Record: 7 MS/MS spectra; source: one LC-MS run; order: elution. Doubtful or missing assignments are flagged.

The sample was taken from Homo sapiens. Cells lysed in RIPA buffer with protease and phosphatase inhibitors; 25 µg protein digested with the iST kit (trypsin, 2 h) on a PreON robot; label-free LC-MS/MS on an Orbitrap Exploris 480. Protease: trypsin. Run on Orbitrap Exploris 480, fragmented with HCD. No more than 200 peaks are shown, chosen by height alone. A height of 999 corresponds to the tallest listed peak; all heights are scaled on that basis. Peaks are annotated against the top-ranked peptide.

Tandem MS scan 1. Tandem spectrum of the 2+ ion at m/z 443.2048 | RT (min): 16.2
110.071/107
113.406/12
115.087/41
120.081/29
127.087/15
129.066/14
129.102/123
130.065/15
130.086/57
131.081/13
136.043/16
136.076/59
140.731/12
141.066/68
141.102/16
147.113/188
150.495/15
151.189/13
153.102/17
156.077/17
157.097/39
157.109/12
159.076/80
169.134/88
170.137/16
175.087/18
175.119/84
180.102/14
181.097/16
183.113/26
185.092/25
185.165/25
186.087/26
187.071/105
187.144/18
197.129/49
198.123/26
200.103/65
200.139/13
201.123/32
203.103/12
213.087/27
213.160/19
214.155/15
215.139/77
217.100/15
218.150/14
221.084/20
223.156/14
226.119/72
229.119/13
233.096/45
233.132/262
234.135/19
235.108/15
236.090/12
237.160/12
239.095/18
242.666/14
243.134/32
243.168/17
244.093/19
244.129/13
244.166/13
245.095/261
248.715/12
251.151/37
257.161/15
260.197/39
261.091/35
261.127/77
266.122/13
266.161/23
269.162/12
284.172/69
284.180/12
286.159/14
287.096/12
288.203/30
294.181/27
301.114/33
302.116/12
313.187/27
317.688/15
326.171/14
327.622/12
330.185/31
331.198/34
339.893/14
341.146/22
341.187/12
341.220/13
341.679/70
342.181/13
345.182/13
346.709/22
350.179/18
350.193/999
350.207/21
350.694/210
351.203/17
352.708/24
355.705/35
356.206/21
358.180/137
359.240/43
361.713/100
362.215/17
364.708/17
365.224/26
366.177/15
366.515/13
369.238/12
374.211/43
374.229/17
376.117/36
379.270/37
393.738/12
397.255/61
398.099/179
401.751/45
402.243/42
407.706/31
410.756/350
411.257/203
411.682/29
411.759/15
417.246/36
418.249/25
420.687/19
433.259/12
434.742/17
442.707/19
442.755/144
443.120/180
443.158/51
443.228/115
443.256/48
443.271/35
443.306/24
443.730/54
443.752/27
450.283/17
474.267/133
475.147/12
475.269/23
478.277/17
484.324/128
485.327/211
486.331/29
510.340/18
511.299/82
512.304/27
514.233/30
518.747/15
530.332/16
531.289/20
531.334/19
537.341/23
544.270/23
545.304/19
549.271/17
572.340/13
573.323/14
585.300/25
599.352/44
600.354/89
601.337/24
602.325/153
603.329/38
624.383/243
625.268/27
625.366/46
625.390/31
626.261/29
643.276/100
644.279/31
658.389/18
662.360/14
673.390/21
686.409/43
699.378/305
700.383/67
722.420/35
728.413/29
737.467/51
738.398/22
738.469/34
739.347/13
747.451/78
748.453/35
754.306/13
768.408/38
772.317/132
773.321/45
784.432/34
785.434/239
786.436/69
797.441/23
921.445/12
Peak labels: immonium F 120.081 | y1-H2O 129.102 | y1-NH3 130.086 | y1 147.113 | a2 215.139 | b2 243.134 | y2 294.181 | y3 351.203 | y4 514.233 | y5-H2O 625.268 | y5 643.276 | y5 isotope 644.279 | y6-H2O 754.306 | y6 772.317 | y6 isotope 773.321
Proposed peptides:
* LEEM[Dioxidation]GFK (0.40)

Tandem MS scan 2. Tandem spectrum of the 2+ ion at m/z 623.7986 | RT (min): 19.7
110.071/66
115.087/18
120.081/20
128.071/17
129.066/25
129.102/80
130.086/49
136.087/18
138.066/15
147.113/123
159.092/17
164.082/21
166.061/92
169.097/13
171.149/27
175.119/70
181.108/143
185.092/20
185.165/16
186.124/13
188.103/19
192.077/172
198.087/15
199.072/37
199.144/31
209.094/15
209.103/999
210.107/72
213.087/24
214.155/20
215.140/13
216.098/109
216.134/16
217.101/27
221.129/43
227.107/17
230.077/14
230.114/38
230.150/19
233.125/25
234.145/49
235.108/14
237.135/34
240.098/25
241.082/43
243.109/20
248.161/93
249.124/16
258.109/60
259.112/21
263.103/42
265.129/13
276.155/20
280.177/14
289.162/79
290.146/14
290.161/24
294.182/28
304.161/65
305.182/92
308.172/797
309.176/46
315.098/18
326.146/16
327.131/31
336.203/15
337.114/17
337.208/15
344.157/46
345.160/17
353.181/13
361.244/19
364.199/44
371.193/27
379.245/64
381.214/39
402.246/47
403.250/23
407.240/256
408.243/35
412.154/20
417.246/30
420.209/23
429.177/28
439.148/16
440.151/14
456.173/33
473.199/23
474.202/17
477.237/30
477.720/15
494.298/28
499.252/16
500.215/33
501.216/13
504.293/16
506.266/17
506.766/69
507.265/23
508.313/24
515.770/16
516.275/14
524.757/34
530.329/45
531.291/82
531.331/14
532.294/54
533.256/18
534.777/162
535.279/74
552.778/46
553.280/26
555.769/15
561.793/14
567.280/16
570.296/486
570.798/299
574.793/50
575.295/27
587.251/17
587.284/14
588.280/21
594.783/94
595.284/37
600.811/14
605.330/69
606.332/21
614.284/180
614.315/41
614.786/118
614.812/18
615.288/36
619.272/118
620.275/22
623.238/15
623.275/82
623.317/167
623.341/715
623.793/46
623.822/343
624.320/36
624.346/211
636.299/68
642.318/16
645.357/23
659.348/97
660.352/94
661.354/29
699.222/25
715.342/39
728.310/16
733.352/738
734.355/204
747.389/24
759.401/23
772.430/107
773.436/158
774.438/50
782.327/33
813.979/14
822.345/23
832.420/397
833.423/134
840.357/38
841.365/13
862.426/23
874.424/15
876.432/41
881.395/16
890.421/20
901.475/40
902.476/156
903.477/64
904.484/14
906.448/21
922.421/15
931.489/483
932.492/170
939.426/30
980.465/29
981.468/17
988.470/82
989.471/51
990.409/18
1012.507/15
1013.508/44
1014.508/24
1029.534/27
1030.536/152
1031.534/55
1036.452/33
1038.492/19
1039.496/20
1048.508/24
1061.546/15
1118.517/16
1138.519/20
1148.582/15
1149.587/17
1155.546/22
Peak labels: immonium H 110.071 | immonium F 120.081 | y1-H2O 129.102 | y1-NH3 130.086 | y1 147.113 | a2 181.108 | b2 209.103 | b2 isotope 210.107 | y2-H2O 216.134 | y2 234.145 | a3 280.177 | b3-H2O 290.161 | y3 305.182 | b3 308.172 | b3 isotope 309.176 | internal HVV 336.203 | a4 379.245 | b4 407.240 | b4 isotope 408.243 | y4 420.209 | y5 567.280 | y10(2+) 588.280 | y7-H2O 822.345 | y7 840.357 | y7 isotope 841.365 | y8 939.426 | y9 1038.492 | y9 isotope 1039.496
Proposed peptides:
* AHVVP[Oxidation]C[Carbamidomethyl]FDASK (0.75)

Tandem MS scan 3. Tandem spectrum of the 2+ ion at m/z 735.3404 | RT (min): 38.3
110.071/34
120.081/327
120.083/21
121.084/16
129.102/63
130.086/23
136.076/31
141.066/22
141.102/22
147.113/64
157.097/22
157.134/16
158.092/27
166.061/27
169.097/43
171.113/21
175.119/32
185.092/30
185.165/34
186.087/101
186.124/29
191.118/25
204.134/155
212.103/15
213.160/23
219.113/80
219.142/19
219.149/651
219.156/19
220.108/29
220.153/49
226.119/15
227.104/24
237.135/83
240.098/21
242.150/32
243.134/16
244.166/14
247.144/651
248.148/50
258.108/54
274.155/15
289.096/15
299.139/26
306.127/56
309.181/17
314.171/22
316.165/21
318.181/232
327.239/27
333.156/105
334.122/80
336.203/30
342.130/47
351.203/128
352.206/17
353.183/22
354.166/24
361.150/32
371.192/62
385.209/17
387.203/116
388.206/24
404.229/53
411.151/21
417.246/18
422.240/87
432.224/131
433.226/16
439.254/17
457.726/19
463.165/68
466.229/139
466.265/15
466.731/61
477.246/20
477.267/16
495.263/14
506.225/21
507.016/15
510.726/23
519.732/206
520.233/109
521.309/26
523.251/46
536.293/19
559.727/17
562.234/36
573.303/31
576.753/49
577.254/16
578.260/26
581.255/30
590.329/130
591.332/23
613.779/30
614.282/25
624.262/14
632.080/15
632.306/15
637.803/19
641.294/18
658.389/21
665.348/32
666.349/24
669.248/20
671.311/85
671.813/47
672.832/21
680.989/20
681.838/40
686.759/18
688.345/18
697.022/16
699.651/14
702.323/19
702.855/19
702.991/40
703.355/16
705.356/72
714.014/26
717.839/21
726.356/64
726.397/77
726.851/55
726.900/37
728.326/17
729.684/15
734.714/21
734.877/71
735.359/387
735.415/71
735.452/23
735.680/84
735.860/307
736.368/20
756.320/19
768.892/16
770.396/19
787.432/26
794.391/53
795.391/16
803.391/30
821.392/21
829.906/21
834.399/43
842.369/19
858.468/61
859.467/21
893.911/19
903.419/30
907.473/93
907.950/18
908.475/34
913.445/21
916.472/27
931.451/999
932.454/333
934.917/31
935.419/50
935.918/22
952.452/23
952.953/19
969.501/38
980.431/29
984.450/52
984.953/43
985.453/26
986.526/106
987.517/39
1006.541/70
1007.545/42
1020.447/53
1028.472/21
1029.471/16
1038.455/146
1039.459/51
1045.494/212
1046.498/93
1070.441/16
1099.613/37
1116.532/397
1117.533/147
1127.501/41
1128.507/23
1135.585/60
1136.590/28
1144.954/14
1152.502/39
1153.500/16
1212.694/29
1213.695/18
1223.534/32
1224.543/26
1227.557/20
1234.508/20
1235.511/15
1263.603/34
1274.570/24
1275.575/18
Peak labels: immonium F 120.081 | immonium F isotope 121.084 | y1-H2O 129.102 | y1-NH3 130.086 | y1 147.113 | y2-H2O 186.124 | y2 204.134 | a2 219.149 | a2 isotope 220.153 | b2 247.144 | b2 isotope 248.148 | b3 318.181 | internal FAN 333.156 | y3 351.203 | y3 isotope 352.206 | y4-H2O 404.229 | y4 422.240 | b4 432.224 | b4 isotope 433.226 | y9-H2O(2+) 510.726 | y9(2+) 519.732 | y9(2+) isotope 520.233 | y5 521.309 | y10(2+) 576.753 | y10(2+) isotope 577.254 | y9-H2O 1020.447 | y9 1038.455 | y9 isotope 1039.459 | y10 1152.502 | y10 isotope 1153.500 | y11 1223.534 | y11 isotope 1224.543
Proposed peptides:
* VFANP[Oxidation]EDC[Carbamidomethyl]VAFGK (0.70)

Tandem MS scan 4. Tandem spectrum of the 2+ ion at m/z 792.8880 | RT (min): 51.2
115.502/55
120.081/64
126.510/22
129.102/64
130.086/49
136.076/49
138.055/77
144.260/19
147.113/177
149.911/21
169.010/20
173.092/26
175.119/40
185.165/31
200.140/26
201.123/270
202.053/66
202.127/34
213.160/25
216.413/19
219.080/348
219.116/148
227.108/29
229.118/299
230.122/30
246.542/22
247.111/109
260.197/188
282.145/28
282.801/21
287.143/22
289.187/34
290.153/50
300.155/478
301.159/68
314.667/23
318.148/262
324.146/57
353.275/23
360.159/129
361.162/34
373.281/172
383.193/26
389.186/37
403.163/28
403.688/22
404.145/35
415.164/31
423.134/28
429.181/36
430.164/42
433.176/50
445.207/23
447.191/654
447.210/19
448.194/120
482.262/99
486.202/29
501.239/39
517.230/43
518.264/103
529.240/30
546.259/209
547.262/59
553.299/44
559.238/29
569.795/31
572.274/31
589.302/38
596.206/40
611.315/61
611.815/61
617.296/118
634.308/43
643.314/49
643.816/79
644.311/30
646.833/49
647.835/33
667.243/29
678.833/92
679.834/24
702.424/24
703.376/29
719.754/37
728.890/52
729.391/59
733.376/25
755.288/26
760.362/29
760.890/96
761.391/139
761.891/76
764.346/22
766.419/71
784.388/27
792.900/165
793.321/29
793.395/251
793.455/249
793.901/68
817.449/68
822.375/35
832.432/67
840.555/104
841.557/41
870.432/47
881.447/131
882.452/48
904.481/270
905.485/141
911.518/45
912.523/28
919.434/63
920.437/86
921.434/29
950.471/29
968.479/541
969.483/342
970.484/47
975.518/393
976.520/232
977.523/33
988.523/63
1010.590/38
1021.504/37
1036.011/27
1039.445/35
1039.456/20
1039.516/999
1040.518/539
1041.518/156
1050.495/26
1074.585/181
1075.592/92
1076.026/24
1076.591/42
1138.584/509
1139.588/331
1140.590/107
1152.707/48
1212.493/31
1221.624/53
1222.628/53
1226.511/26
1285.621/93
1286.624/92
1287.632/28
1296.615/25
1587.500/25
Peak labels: y1-H2O 129.102 | y1-NH3 130.086 | y1 147.113 | internal VL-CO 185.165 | a2 201.123 | a2 isotope 202.127 | internal VL 213.160 | internal AM[Oxidation] 219.080 | internal M[Oxidation]V-CO 219.116 | b2 229.118 | b2 isotope 230.122 | internal M[Oxidation]V 247.111 | y2 260.197 | b3-H2O 282.145 | b3 300.155 | b3 isotope 301.159 | internal AM[Oxidation]V 318.148 | y3 373.281 | b4-CH4SO 383.193 | internal AM[Oxidation]VA 389.186 | b4-H2O 429.181 | b4 447.191 | b4 isotope 448.194 | b5-CH4SO 482.262 | a5 518.264 | b5 546.259 | b5 isotope 547.262 | b6-CH4SO 553.299 | y10(2+) 569.795 | a6 589.302 | y11-CH4SO(2+) 611.315 | y11-CH4SO(2+) isotope 611.815 | b6 617.296 | y11-H2O(2+) 634.308 | y11(2+) 643.314 | y12-CH4SO(2+) 646.833 | y12(2+) 678.833 | prec-CH4SO(2+) 760.890 | prec-CH4SO(2+) isotope 761.391 | prec-CH4SO(2+) 2nd isotope 761.891 | y6 766.419 | y7 881.447 | y7 isotope 882.452 | y8-H2O 950.471 | y8 968.479 | y8 isotope 969.483 | y8 2nd isotope 970.484 | y9-H2O 1021.504 | y9 1039.516 | y9 isotope 1040.518 | y9 2nd isotope 1041.518 | y10 1138.584 | y10 isotope 1139.588 | y10 2nd isotope 1140.590 | b11 1212.493 | y11-CH4SO 1221.624 | y11-CH4SO isotope 1222.628 | y11 1285.621 | y11 isotope 1286.624 | y11 2nd isotope 1287.632
Proposed peptides:
* DLAM[Oxidation]VASDM[Dioxidation]MVLLK (0.45)
* DLAM[Oxidation]VASDMM[Dioxidation]VLLK (0.45)
The site of the modification is ambiguous.

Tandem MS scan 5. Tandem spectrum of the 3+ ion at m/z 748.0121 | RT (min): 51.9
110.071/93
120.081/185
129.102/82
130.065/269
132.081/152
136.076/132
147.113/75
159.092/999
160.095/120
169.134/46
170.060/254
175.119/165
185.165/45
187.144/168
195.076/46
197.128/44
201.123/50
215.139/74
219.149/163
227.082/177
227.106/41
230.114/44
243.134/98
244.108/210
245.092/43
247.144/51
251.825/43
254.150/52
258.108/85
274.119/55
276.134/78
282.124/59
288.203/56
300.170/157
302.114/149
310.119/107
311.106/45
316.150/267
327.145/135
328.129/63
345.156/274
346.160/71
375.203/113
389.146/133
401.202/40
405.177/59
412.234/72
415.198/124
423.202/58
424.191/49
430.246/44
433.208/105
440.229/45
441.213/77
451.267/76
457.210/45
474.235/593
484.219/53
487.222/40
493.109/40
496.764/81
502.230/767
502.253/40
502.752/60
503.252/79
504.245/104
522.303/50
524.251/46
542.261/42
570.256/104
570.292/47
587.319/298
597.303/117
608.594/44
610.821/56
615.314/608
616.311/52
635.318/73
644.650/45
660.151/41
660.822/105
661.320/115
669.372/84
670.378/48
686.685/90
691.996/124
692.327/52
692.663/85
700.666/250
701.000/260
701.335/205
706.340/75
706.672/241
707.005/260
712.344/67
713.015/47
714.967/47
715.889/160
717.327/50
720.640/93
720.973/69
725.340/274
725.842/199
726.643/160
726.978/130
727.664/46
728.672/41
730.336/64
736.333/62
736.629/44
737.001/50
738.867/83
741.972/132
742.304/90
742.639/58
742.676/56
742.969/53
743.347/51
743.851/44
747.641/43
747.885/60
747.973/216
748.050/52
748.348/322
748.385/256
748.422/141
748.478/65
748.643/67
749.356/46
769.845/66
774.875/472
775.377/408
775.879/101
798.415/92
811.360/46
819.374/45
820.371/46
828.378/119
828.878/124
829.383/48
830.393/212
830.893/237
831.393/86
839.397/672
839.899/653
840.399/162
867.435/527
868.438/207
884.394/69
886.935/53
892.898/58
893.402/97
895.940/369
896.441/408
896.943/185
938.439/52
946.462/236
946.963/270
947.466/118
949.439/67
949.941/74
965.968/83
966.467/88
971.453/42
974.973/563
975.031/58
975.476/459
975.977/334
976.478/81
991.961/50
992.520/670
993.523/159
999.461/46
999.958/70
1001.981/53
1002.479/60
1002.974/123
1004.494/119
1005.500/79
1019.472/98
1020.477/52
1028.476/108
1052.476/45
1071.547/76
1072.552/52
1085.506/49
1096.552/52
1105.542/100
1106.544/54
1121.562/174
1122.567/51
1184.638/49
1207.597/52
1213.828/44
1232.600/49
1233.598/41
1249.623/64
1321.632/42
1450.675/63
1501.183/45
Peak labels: immonium H 110.071 | immonium F 120.081 | immonium Y 136.076 | immonium W 159.092 | immonium W isotope 160.095 | y1 175.119 | b2 244.108 | y2 288.203 | b3-H2O 327.145 | b3 345.156 | b3 isotope 346.160 | b4-H2O 440.229 | y3 451.267 | y4 522.303 | y5 669.372 | y5 isotope 670.378 | y12-H2O(2+) 769.845 | y6 798.415 | y13-H2O(2+) 819.374 | y13(2+) 828.378 | y13(2+) isotope 828.878 | y13(2+) 2nd isotope 829.383 | y14-NH3(2+) 884.394 | y14(2+) 892.898 | y14(2+) isotope 893.402 | y15(2+) 949.439 | y15(2+) isotope 949.941 | y16(2+) 999.958 | y17-H2O(2+) 1019.472 | y17(2+) 1028.476
Proposed peptides:
* WGTIEVENTTH[Oxidation]C[Carbamidomethyl]EFAYLR (0.70)

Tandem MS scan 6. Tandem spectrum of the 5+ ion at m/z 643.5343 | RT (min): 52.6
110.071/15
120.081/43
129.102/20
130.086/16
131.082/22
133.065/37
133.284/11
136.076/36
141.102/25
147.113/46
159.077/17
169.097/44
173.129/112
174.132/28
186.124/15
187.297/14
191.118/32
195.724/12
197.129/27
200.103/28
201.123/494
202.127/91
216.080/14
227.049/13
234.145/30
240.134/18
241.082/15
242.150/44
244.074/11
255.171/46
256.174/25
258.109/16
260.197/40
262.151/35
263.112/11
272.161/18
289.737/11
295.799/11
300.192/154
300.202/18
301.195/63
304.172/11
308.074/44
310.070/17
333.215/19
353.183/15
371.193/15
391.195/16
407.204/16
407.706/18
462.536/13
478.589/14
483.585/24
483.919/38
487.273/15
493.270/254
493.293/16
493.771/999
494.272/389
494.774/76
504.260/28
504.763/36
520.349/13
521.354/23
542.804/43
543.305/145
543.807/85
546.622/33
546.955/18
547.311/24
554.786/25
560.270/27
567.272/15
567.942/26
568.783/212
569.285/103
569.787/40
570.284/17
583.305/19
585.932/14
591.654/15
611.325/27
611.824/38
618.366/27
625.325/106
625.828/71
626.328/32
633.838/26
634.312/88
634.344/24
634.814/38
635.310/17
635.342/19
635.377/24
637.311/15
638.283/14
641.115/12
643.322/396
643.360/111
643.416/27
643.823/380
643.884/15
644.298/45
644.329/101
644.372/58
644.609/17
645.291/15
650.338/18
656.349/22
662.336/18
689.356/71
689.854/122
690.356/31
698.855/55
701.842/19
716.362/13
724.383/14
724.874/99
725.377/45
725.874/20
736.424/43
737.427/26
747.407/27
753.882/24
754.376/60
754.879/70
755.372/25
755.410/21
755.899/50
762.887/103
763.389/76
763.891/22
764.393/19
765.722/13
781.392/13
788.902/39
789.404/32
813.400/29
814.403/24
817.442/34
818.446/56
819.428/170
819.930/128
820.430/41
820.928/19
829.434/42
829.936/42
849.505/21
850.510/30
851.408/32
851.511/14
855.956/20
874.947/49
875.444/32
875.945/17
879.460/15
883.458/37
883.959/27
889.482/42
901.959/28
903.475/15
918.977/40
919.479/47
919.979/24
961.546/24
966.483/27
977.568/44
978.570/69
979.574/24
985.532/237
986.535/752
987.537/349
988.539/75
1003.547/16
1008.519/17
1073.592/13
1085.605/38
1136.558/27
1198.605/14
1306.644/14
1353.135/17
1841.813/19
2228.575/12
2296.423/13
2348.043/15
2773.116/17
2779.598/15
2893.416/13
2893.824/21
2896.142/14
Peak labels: immonium H 110.071 | y1-H2O 129.102 | y1-NH3 130.086 | y1 147.113 | y2 234.145 | y3 333.215 | internal EIQ-H2O 353.183 | internal EIQ 371.193 | b12(3+) 483.585 | b12(3+) isotope 483.919 | b8(2+) 504.260 | y14(3+) 546.622 | y14(3+) isotope 546.955 | y5 547.311 | b9-NH3(2+) 560.270 | b9(2+) 568.783 | b9(2+) isotope 569.285 | b9(2+) 2nd isotope 569.787 | b9(2+) 3rd isotope 570.284 | b10(2+) 625.325 | b10(2+) isotope 625.828 | b10(2+) 2nd isotope 626.328 | y6 662.336 | b11(2+) 689.356 | y12-H2O(2+) 689.854 | y12-H2O(2+) isotope 690.356 | y12(2+) 698.855 | b12-NH3(2+) 716.362 | b12(2+) 724.874 | b12(2+) isotope 725.377 | b12(2+) 2nd isotope 725.874 | y13-H2O(2+) 753.882 | y13-NH3(2+) 754.376 | y13-NH3(2+) isotope 754.879 | y13(2+) 762.887 | y13(2+) isotope 763.389 | y13(2+) 2nd isotope 763.891 | y13(2+) 3rd isotope 764.393 | b13(2+) 788.902 | b13(2+) isotope 789.404 | y14(2+) 819.428 | y14(2+) isotope 819.930 | y14(2+) 2nd isotope 820.430 | y14(2+) 3rd isotope 820.928 | y15-NH3(2+) 874.947 | y15-NH3(2+) isotope 875.444 | y15-NH3(2+) 2nd isotope 875.945 | b7 879.460 | y15(2+) 883.458 | y15(2+) isotope 883.959 | y8 903.475 | y16(2+) 918.977 | y16(2+) isotope 919.479 | y16(2+) 2nd isotope 919.979 | b9 1136.558
Proposed peptides:
* KLHEEEIQELQAQIQEQHVQIDVDVSK (0.99)
Modifications: none
Chemical formula: C138H225N39O49
Cleavages seen: 15 of 26
Residues the ladder does not order: K1-I7, E16-V19, Q20-I21, V23-D24

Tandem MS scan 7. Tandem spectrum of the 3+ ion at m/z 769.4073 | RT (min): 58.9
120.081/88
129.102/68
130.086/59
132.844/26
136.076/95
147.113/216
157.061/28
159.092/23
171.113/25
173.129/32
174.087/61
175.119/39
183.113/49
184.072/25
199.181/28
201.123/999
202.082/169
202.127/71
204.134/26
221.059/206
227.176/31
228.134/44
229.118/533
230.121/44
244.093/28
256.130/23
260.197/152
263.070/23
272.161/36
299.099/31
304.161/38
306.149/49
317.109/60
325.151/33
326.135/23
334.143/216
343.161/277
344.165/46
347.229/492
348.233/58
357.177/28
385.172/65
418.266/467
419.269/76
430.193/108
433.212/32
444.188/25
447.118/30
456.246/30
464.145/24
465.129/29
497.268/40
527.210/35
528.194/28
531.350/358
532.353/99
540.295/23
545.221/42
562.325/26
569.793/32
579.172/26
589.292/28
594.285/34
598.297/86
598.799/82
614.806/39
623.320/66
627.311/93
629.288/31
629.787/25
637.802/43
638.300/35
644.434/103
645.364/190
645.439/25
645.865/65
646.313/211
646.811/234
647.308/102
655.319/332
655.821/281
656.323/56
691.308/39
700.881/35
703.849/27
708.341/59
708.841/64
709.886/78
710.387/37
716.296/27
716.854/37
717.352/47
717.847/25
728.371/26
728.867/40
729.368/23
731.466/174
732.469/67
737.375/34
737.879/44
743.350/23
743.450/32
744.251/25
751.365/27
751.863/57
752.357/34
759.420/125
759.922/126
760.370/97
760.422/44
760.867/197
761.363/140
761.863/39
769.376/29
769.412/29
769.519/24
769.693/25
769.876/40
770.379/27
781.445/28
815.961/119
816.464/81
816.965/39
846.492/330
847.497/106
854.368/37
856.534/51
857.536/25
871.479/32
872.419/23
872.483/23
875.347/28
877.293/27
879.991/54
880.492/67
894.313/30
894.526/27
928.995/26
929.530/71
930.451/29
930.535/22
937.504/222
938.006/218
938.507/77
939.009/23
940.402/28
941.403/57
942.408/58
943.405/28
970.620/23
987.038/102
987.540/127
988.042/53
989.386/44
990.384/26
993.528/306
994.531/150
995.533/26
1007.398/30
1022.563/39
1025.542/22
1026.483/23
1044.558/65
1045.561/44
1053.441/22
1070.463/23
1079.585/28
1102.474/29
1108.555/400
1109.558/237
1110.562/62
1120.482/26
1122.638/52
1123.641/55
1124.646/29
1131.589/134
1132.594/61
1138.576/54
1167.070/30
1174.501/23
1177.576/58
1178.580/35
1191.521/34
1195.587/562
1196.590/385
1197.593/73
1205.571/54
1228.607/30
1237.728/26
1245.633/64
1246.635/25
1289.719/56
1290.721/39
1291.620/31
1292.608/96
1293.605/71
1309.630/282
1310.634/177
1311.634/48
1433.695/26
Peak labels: y1 175.119 | b2 221.059 | y2 304.161 | a3 306.149 | b3 334.143 | b4 433.212 | y10(2+) 540.295 | y5 627.311 | y12(2+) 645.364 | y12(2+) isotope 645.865 | y13-H2O(2+) 700.881 | y13(2+) 709.886 | y13(2+) isotope 710.387 | y14(2+) 759.420 | y14(2+) isotope 759.922 | y14(2+) 2nd isotope 760.422 | prec(3+) 769.412 | y15(2+) 815.961 | y15(2+) isotope 816.464 | y15(2+) 2nd isotope 816.965 | y16-NH3(2+) 871.479 | y16(2+) 879.991 | y16(2+) isotope 880.492 | b18-NH3(2+) 928.995 | b18(2+) 937.504 | b18(2+) isotope 938.006 | b18(2+) 2nd isotope 938.507 | b18(2+) 3rd isotope 939.009 | y18(2+) 987.038 | y18(2+) isotope 987.540 | y18(2+) 2nd isotope 988.042 | y9 1022.563 | y10 1079.585 | y12 1289.719 | y12 isotope 1290.721
Proposed peptides:
* M[Dioxidation]GLVDQLVEPLGPGLKPPEER (0.80)